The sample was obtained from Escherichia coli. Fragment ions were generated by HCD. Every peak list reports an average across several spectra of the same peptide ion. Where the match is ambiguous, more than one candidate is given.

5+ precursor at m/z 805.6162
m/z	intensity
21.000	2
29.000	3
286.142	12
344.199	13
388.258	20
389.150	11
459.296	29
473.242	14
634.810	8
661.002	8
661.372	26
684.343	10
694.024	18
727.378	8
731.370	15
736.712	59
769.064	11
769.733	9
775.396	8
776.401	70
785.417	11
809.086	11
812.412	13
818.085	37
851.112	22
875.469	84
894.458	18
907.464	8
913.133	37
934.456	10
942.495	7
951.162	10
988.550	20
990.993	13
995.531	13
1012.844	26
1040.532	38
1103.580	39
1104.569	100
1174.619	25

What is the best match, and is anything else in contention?
RISLDEAMASGHVKEQDLVQPFVEGLADIVDMAAIQK
Certainty: 98%

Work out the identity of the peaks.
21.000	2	n/a
29.000	3	n/a
286.142	12	internal VEG
344.199	13	internal PFV
388.258	20	y3
389.150	11	internal DMAA
459.296	29	y4
473.242	14	internal PFVE
634.810	8	b12^2
661.002	8	b18^3
661.372	26	y6
684.343	10	b13^2
694.024	18	b19^3
727.378	8	n/a
731.370	15	n/a
736.712	59	b20^3
769.064	11	b21^3
769.733	9	n/a
775.396	8	n/a
776.401	70	y7
785.417	11	b7
809.086	11	n/a
812.412	13	n/a
818.085	37	b22^3
851.112	22	b23^3
875.469	84	y8
894.458	18	n/a
907.464	8	n/a
913.133	37	b25^3
934.456	10	b17^2
942.495	7	n/a
951.162	10	n/a
988.550	20	y9
990.993	13	b18^2
995.531	13	n/a
1012.844	26	b28^3
1040.532	38	b19^2
1103.580	39	y10
1104.569	100	b20^2
1174.619	25	y11

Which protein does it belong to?
Phosphoglucomutase (pgm, P36938), residues 190 to 226.

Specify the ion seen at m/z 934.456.
The ion b17^2 gives the peak at m/z 934.456; it corresponds to the first 17 residues (RISLDEAMASGHVKEQD), charge 2+.

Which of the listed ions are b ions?
b7, b12, b13, b17, b18, b19, b20, b21, b22, b23, b25 and b28.